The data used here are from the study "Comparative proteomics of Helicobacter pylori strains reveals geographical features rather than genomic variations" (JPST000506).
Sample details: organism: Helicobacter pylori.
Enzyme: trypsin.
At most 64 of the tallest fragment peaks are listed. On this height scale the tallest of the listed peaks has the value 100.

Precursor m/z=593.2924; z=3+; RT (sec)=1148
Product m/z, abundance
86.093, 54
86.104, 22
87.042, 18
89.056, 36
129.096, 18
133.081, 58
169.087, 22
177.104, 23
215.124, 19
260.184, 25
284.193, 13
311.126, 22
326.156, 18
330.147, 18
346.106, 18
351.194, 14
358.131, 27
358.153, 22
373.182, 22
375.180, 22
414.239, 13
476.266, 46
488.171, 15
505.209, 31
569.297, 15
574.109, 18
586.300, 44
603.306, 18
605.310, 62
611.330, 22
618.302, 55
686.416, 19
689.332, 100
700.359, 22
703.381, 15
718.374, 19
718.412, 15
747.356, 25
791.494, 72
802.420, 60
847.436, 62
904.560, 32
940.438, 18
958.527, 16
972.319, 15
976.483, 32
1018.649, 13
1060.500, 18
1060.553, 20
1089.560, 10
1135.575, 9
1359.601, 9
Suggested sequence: H(+57.02)YFLALEEIESEIK
How sure: tentative, 40%
Other possibilities: (+57.02)-HYFLALEEIESEIK (speculative, 35%)
Too few site-determining ions to place the modification firmly.
Identified fragments for the first candidate: 351.194 is y6-NH3 2+, 358.153 is b2, 476.266 is y4, 505.209 is b3, 605.310 is y5, 618.302 is b4, 689.332 is b5, 718.412 is y6, 802.420 is b6, 847.436 is y7, 976.483 is y8, 1060.500 is b8, 1089.560 is y9